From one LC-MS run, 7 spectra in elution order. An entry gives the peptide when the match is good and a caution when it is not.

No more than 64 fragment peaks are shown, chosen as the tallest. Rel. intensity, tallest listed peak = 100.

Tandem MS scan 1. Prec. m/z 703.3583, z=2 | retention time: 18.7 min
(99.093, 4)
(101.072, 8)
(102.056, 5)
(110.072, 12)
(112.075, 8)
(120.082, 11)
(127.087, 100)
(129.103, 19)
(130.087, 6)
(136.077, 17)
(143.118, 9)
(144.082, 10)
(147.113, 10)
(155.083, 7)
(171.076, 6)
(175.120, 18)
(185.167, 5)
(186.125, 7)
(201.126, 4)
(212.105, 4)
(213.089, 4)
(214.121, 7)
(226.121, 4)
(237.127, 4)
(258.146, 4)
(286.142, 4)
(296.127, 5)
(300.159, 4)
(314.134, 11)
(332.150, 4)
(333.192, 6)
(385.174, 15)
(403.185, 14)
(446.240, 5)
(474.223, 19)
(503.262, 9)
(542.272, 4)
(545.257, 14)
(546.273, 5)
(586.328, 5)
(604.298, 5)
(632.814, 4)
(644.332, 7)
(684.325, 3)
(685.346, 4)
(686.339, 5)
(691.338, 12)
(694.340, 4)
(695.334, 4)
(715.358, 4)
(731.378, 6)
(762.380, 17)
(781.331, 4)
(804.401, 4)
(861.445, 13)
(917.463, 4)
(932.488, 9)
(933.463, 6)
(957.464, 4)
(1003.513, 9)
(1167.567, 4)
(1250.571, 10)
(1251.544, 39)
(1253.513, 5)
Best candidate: [+27.9949]-TTTAAAVASTGPSSR
Estimated probability: 0.90
Other contenders: nothing close
Mass error: +12.5 ppm
Protein: Microtubule-associated protein 4 (MAP4, P27816)
Residues: 810-824
Assignments:
(99.093, 4) n/a
(101.072, 8) n/a
(102.056, 5) a1
(110.072, 12) n/a
(112.075, 8) n/a
(120.082, 11) n/a
(127.087, 100) n/a
(129.103, 19) n/a
(130.087, 6) n/a
(136.077, 17) n/a
(143.118, 9) n/a
(144.082, 10) n/a
(147.113, 10) n/a
(155.083, 7) n/a
(171.076, 6) n/a
(175.120, 18) y1
(185.167, 5) n/a
(186.125, 7) n/a
(201.126, 4) n/a
(212.105, 4) n/a
(213.089, 4) b2-H2O
(214.121, 7) AAA internal
(226.121, 4) n/a
(237.127, 4) n/a
(258.146, 4) VAS internal
(286.142, 4) n/a
(296.127, 5) n/a
(300.159, 4) n/a
(314.134, 11) b3-H2O
(332.150, 4) b3
(333.192, 6) n/a
(385.174, 15) b4-H2O
(403.185, 14) b4
(446.240, 5) y4
(474.223, 19) b5
(503.262, 9) y5
(542.272, 4) n/a
(545.257, 14) b6
(546.273, 5) n/a
(586.328, 5) n/a
(604.298, 5) y6
(632.814, 4) n/a
(644.332, 7) b7
(684.325, 3) n/a
(685.346, 4) n/a
(686.339, 5) n/a
(691.338, 12) y7
(694.340, 4) prec-H2O²⁺
(695.334, 4) n/a
(715.358, 4) b8
(731.378, 6) n/a
(762.380, 17) y8
(781.331, 4) n/a
(804.401, 4) n/a
(861.445, 13) y9
(917.463, 4) n/a
(932.488, 9) y10
(933.463, 6) n/a
(957.464, 4) n/a
(1003.513, 9) y11
(1167.567, 4) n/a
(1250.571, 10) n/a
(1251.544, 39) n/a
(1253.513, 5) n/a

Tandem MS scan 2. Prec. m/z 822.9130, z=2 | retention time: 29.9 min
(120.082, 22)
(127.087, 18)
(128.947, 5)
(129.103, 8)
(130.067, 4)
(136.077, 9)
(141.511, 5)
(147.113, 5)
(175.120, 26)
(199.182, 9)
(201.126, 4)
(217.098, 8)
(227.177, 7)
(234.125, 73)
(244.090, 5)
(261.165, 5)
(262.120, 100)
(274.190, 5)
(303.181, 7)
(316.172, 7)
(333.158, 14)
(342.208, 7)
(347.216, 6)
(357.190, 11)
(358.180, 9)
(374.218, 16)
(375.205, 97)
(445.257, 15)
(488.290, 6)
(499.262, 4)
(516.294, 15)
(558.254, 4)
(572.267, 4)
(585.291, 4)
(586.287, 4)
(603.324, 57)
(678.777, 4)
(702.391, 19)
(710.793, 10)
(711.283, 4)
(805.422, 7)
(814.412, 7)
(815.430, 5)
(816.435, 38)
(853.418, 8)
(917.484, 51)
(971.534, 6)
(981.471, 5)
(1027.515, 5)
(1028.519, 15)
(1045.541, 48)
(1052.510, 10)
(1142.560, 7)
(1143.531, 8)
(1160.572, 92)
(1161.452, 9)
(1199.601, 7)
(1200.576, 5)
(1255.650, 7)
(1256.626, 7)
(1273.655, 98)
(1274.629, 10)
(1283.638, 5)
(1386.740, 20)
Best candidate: FNALFAQGNYSE[+14.0157]AAK
Estimated probability: 0.35
Other contenders: anything else, probability 0.65
Assignments:
(120.082, 22) immonium F
(127.087, 18) n/a
(128.947, 5) n/a
(129.103, 8) y1-H2O
(130.067, 4) n/a
(136.077, 9) immonium Y
(141.511, 5) n/a
(147.113, 5) y1
(175.120, 26) n/a
(199.182, 9) n/a
(201.126, 4) y2-NH3
(217.098, 8) n/a
(227.177, 7) n/a
(234.125, 73) a2
(244.090, 5) n/a
(261.165, 5) n/a
(262.120, 100) b2
(274.190, 5) n/a
(303.181, 7) n/a
(316.172, 7) n/a
(333.158, 14) b3
(342.208, 7) n/a
(347.216, 6) n/a
(357.190, 11) n/a
(358.180, 9) n/a
(374.218, 16) n/a
(375.205, 97) n/a
(445.257, 15) n/a
(488.290, 6) n/a
(499.262, 4) n/a
(516.294, 15) n/a
(558.254, 4) n/a
(572.267, 4) n/a
(585.291, 4) n/a
(586.287, 4) n/a
(603.324, 57) n/a
(678.777, 4) n/a
(702.391, 19) n/a
(710.793, 10) n/a
(711.283, 4) n/a
(805.422, 7) n/a
(814.412, 7) n/a
(815.430, 5) n/a
(816.435, 38) n/a
(853.418, 8) y8
(917.484, 51) n/a
(971.534, 6) n/a
(981.471, 5) y9
(1027.515, 5) n/a
(1028.519, 15) n/a
(1045.541, 48) n/a
(1052.510, 10) y10
(1142.560, 7) n/a
(1143.531, 8) n/a
(1160.572, 92) n/a
(1161.452, 9) n/a
(1199.601, 7) n/a
(1200.576, 5) n/a
(1255.650, 7) n/a
(1256.626, 7) n/a
(1273.655, 98) n/a
(1274.629, 10) n/a
(1283.638, 5) n/a
(1386.740, 20) n/a

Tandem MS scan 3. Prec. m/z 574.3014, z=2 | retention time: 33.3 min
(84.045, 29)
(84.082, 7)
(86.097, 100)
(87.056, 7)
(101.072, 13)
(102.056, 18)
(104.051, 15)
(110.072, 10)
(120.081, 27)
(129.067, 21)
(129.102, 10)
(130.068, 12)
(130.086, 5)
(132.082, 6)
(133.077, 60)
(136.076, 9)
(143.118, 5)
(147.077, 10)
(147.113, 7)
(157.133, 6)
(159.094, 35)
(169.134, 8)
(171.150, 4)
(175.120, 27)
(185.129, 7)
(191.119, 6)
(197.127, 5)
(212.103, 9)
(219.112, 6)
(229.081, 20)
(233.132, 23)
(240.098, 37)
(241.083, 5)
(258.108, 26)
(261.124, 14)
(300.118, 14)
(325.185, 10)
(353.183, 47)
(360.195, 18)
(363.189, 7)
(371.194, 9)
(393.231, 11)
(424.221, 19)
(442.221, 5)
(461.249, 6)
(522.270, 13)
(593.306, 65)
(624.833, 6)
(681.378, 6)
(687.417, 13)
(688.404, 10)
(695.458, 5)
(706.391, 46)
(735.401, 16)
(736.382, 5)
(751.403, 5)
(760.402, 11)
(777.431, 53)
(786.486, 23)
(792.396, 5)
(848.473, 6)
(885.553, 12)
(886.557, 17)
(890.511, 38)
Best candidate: [+27.9949]-EAALSTALSEK
Estimated probability: 0.45
Other contenders: anything else, probability 0.55
Assignments:
(84.045, 29) immonium E-H2O
(84.082, 7) immonium K-NH3
(86.097, 100) immonium L/I
(87.056, 7) n/a
(101.072, 13) n/a
(102.056, 18) immonium E
(104.051, 15) n/a
(110.072, 10) n/a
(120.081, 27) n/a
(129.067, 21) n/a
(129.102, 10) y1-H2O
(130.068, 12) n/a
(130.086, 5) y1-NH3
(132.082, 6) n/a
(133.077, 60) n/a
(136.076, 9) n/a
(143.118, 5) n/a
(147.077, 10) n/a
(147.113, 7) y1
(157.133, 6) n/a
(159.094, 35) n/a
(169.134, 8) n/a
(171.150, 4) n/a
(175.120, 27) n/a
(185.129, 7) n/a
(191.119, 6) n/a
(197.127, 5) n/a
(212.103, 9) n/a
(219.112, 6) n/a
(229.081, 20) b2
(233.132, 23) n/a
(240.098, 37) n/a
(241.083, 5) n/a
(258.108, 26) n/a
(261.124, 14) n/a
(300.118, 14) b3
(325.185, 10) n/a
(353.183, 47) n/a
(360.195, 18) n/a
(363.189, 7) y3
(371.194, 9) n/a
(393.231, 11) n/a
(424.221, 19) n/a
(442.221, 5) n/a
(461.249, 6) n/a
(522.270, 13) n/a
(593.306, 65) n/a
(624.833, 6) n/a
(681.378, 6) n/a
(687.417, 13) n/a
(688.404, 10) n/a
(695.458, 5) n/a
(706.391, 46) n/a
(735.401, 16) y7
(736.382, 5) n/a
(751.403, 5) n/a
(760.402, 11) n/a
(777.431, 53) n/a
(786.486, 23) n/a
(792.396, 5) n/a
(848.473, 6) y8
(885.553, 12) n/a
(886.557, 17) n/a
(890.511, 38) n/a

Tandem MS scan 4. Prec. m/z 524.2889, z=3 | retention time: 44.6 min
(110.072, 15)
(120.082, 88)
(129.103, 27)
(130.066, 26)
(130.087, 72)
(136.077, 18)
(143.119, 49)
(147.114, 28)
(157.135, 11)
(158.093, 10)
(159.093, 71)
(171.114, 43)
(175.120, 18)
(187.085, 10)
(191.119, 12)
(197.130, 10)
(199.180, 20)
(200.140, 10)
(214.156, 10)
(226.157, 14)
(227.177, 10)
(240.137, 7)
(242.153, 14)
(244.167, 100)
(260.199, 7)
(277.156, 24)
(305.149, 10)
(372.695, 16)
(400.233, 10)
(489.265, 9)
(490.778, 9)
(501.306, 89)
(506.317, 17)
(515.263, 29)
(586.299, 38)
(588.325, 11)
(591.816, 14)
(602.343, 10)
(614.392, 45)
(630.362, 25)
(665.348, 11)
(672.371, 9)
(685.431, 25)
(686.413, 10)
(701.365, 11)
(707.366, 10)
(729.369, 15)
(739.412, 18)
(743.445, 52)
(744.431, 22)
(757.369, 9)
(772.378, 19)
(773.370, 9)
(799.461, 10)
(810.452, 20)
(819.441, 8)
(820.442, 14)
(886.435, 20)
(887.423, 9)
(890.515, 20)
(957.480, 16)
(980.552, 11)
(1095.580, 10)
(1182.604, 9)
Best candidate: AK[+14.0157]WDAWNALGSLPK
Estimated probability: 0.85
Other contenders: anything else, probability 0.15
Mass error: +9.2 ppm
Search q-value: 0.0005
Protein: Enoyl-CoA delta isomerase 2 (ECI2, O75521)
Residues: 91-104
Assignments:
(110.072, 15) n/a
(120.082, 88) n/a
(129.103, 27) y1-H2O
(130.066, 26) n/a
(130.087, 72) y1-NH3
(136.077, 18) n/a
(143.119, 49) LG-CO internal
(147.114, 28) y1
(157.135, 11) n/a
(158.093, 10) n/a
(159.093, 71) immonium W
(171.114, 43) LG internal
(175.120, 18) n/a
(187.085, 10) n/a
(191.119, 12) n/a
(197.130, 10) b2-NH3
(199.180, 20) n/a
(200.140, 10) n/a
(214.156, 10) b2
(226.157, 14) y2-H2O
(227.177, 10) n/a
(240.137, 7) n/a
(242.153, 14) y5-H2O²⁺
(244.167, 100) y2
(260.199, 7) n/a
(277.156, 24) n/a
(305.149, 10) n/a
(372.695, 16) n/a
(400.233, 10) b3
(489.265, 9) n/a
(490.778, 9) n/a
(501.306, 89) y5
(506.317, 17) n/a
(515.263, 29) b4
(586.299, 38) b5
(588.325, 11) n/a
(591.816, 14) n/a
(602.343, 10) n/a
(614.392, 45) y6
(630.362, 25) n/a
(665.348, 11) n/a
(672.371, 9) n/a
(685.431, 25) y7
(686.413, 10) n/a
(701.365, 11) n/a
(707.366, 10) n/a
(729.369, 15) n/a
(739.412, 18) n/a
(743.445, 52) n/a
(744.431, 22) n/a
(757.369, 9) n/a
(772.378, 19) b6
(773.370, 9) n/a
(799.461, 10) y8
(810.452, 20) n/a
(819.441, 8) n/a
(820.442, 14) n/a
(886.435, 20) b7
(887.423, 9) n/a
(890.515, 20) n/a
(957.480, 16) b8
(980.552, 11) n/a
(1095.580, 10) n/a
(1182.604, 9) n/a

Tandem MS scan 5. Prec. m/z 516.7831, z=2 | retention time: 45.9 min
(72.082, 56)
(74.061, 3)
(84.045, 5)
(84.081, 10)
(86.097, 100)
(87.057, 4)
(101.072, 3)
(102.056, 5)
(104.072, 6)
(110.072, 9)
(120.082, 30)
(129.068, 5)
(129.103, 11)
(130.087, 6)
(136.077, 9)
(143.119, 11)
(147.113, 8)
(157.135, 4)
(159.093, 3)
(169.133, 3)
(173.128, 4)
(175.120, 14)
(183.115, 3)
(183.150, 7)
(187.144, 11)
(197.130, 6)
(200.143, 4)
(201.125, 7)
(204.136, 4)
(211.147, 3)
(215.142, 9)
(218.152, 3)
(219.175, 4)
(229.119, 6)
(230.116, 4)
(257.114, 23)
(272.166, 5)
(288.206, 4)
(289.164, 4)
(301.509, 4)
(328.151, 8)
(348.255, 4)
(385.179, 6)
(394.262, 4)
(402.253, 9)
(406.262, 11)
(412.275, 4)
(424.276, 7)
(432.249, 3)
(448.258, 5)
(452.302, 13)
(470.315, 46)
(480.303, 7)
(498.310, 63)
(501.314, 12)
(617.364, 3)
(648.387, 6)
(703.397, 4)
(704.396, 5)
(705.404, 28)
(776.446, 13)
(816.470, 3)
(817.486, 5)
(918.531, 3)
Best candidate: [+27.9949]-EVAGFVLNR
Estimated probability: 0.85
Other contenders: anything else, probability 0.15
Mass error: +11.3 ppm
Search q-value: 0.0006
Protein: Lambda-crystallin homolog (CRYL1, Q9Y2S2)
Residues: 189-197
Assignments:
(72.082, 56) immonium V
(74.061, 3) n/a
(84.045, 5) immonium E-H2O
(84.081, 10) n/a
(86.097, 100) immonium L/I
(87.057, 4) immonium N
(101.072, 3) AG-CO internal
(102.056, 5) immonium E
(104.072, 6) n/a
(110.072, 9) n/a
(120.082, 30) immonium F
(129.068, 5) AG internal
(129.103, 11) n/a
(130.087, 6) n/a
(136.077, 9) n/a
(143.119, 11) n/a
(147.113, 8) n/a
(157.135, 4) n/a
(159.093, 3) n/a
(169.133, 3) n/a
(173.128, 4) n/a
(175.120, 14) y1
(183.115, 3) n/a
(183.150, 7) n/a
(187.144, 11) n/a
(197.130, 6) n/a
(200.143, 4) n/a
(201.125, 7) n/a
(204.136, 4) n/a
(211.147, 3) n/a
(215.142, 9) n/a
(218.152, 3) n/a
(219.175, 4) n/a
(229.119, 6) a2
(230.116, 4) n/a
(257.114, 23) b2
(272.166, 5) n/a
(288.206, 4) n/a
(289.164, 4) y2
(301.509, 4) n/a
(328.151, 8) b3
(348.255, 4) n/a
(385.179, 6) b4
(394.262, 4) n/a
(402.253, 9) y3
(406.262, 11) n/a
(412.275, 4) n/a
(424.276, 7) n/a
(432.249, 3) n/a
(448.258, 5) n/a
(452.302, 13) n/a
(470.315, 46) n/a
(480.303, 7) n/a
(498.310, 63) n/a
(501.314, 12) y4
(617.364, 3) n/a
(648.387, 6) y5
(703.397, 4) n/a
(704.396, 5) n/a
(705.404, 28) y6
(776.446, 13) y7
(816.470, 3) n/a
(817.486, 5) n/a
(918.531, 3) n/a

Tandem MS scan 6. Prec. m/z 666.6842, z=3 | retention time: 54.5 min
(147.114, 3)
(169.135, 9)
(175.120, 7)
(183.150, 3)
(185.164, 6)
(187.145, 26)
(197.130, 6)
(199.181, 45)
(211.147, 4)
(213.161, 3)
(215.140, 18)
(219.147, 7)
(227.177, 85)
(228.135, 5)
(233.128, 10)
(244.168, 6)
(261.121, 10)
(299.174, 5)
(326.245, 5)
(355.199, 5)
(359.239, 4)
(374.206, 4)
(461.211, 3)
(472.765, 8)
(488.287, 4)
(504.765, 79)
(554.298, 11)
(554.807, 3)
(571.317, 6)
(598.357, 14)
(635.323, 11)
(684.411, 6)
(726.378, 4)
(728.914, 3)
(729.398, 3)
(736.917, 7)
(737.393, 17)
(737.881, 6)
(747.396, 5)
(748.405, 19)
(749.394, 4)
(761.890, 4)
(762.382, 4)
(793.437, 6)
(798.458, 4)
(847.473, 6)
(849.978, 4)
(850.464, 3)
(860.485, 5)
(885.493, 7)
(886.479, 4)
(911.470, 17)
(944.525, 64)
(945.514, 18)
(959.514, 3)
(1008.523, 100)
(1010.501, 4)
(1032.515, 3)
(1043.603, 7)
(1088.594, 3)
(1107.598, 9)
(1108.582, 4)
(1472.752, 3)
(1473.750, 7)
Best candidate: FSQLAEAYEVLSDEVK[+14.0157]R
Estimated probability: 0.25
Other contenders: FSQLAEAYEVLSDE[+14.0157]VKR, probability 0.10; FSQLAEAYEVLSD[+14.0157]EVKR, probability 0.05; anything else, probability 0.60
The site of the modification is ambiguous.
Assignments for the first candidate:
(147.114, 3) n/a
(169.135, 9) n/a
(175.120, 7) y1
(183.150, 3) n/a
(185.164, 6) n/a
(187.145, 26) n/a
(197.130, 6) n/a
(199.181, 45) n/a
(211.147, 4) n/a
(213.161, 3) n/a
(215.140, 18) n/a
(219.147, 7) n/a
(227.177, 85) n/a
(228.135, 5) n/a
(233.128, 10) n/a
(244.168, 6) n/a
(261.121, 10) n/a
(299.174, 5) n/a
(326.245, 5) n/a
(355.199, 5) n/a
(359.239, 4) n/a
(374.206, 4) y6²⁺
(461.211, 3) n/a
(472.765, 8) n/a
(488.287, 4) n/a
(504.765, 79) n/a
(554.298, 11) n/a
(554.807, 3) n/a
(571.317, 6) n/a
(598.357, 14) n/a
(635.323, 11) n/a
(684.411, 6) n/a
(726.378, 4) y12²⁺
(728.914, 3) n/a
(729.398, 3) y6-H2O
(736.917, 7) n/a
(737.393, 17) n/a
(737.881, 6) n/a
(747.396, 5) y6
(748.405, 19) n/a
(749.394, 4) n/a
(761.890, 4) y13²⁺
(762.382, 4) n/a
(793.437, 6) n/a
(798.458, 4) n/a
(847.473, 6) n/a
(849.978, 4) n/a
(850.464, 3) n/a
(860.485, 5) y7
(885.493, 7) n/a
(886.479, 4) n/a
(911.470, 17) n/a
(944.525, 64) n/a
(945.514, 18) n/a
(959.514, 3) n/a
(1008.523, 100) n/a
(1010.501, 4) n/a
(1032.515, 3) n/a
(1043.603, 7) n/a
(1088.594, 3) y9
(1107.598, 9) n/a
(1108.582, 4) n/a
(1472.752, 3) n/a
(1473.750, 7) n/a

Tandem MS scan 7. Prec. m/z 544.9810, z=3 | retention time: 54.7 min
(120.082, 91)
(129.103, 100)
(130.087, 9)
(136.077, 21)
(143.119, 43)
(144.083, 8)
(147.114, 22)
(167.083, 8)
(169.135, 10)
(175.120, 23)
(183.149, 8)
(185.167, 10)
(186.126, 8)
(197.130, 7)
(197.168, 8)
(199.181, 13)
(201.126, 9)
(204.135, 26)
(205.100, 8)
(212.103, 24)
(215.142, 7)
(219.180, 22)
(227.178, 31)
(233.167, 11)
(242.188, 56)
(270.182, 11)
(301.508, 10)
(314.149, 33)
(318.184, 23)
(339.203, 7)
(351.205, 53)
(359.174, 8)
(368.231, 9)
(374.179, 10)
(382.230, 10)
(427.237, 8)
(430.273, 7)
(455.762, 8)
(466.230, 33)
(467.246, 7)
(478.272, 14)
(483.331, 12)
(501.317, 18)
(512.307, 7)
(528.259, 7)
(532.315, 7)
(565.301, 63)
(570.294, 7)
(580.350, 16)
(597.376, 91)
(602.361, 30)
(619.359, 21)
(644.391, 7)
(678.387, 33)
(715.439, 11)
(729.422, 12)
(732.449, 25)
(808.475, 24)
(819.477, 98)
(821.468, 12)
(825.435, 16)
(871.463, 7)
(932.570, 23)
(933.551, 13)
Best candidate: GGLK[+14.0157]LNPNFLVDFGK
Estimated probability: 0.80
Other contenders: anything else, probability 0.20
Assignments:
(120.082, 91) immonium F
(129.103, 100) y1-H2O
(130.087, 9) y1-NH3
(136.077, 21) n/a
(143.119, 43) n/a
(144.083, 8) n/a
(147.114, 22) y1
(167.083, 8) n/a
(169.135, 10) n/a
(175.120, 23) n/a
(183.149, 8) n/a
(185.167, 10) n/a
(186.126, 8) y2-H2O
(197.130, 7) n/a
(197.168, 8) n/a
(199.181, 13) n/a
(201.126, 9) n/a
(204.135, 26) y2
(205.100, 8) n/a
(212.103, 24) n/a
(215.142, 7) n/a
(219.180, 22) n/a
(227.178, 31) n/a
(233.167, 11) b5-H2O²⁺
(242.188, 56) n/a
(270.182, 11) n/a
(301.508, 10) n/a
(314.149, 33) n/a
(318.184, 23) n/a
(339.203, 7) b7-NH3²⁺
(351.205, 53) y3
(359.174, 8) PNF internal
(368.231, 9) n/a
(374.179, 10) n/a
(382.230, 10) n/a
(427.237, 8) n/a
(430.273, 7) n/a
(455.762, 8) n/a
(466.230, 33) y4
(467.246, 7) n/a
(478.272, 14) b9²⁺
(483.331, 12) b5
(501.317, 18) n/a
(512.307, 7) n/a
(528.259, 7) n/a
(532.315, 7) n/a
(565.301, 63) y5
(570.294, 7) n/a
(580.350, 16) b6-NH3
(597.376, 91) b6
(602.361, 30) n/a
(619.359, 21) n/a
(644.391, 7) n/a
(678.387, 33) y6
(715.439, 11) n/a
(729.422, 12) n/a
(732.449, 25) n/a
(808.475, 24) b8
(819.477, 98) n/a
(821.468, 12) n/a
(825.435, 16) n/a
(871.463, 7) n/a
(932.570, 23) n/a
(933.551, 13) n/a

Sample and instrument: Biological source: Homo sapiens. Sample details: material: kidney biopsy, formalin-fixed paraffin-embedded; clinical group: focal segmental glomerulosclerosis (children). Protein digestion was performed with trypsin. For these measurements the instrument was Q Exactive HF and fragmentation was done by HCD.